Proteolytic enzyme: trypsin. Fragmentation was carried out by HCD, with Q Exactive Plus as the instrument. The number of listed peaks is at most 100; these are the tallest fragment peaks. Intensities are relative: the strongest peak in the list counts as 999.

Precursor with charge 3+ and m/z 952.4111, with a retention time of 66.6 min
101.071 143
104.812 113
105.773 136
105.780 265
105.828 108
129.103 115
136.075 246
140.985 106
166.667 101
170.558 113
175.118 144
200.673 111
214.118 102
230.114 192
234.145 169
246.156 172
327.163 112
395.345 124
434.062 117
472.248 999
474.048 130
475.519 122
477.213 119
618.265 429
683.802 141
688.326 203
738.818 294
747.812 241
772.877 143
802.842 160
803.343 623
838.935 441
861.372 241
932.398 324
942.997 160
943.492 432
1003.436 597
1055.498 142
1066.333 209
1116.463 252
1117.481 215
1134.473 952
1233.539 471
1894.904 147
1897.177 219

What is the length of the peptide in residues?
It contains 25 residues.

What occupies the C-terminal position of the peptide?
Arginine (R).

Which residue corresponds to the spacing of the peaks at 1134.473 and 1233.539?
The gap comes to 99.066. The residue that fits is valine (V), residue mass 99.068.

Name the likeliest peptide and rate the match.
YPHGYPGSEQYNTQVMAEDTDPEAR
Match confidence: very strong

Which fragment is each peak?
mz,ion
472.248,y4
1134.473,y10
803.343,y7
1003.436,y9
1233.539,y11
618.265,b5
932.398,y8
738.818,b13-H2O++
1116.463,b10
136.075,Y immonium
747.812,b13++
861.372,b15++
688.326,y6
230.114,internal TQ
246.156,y2
802.842,b14-H2O++
175.118,y1
101.071,Q immonium

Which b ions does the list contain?
b5, b10, b13 and b15.

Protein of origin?
Uncharacterized protein (AXG93_3242s1390, A0A176WHB5), residues 86 to 110 (not unique: other genes encoding it, 1).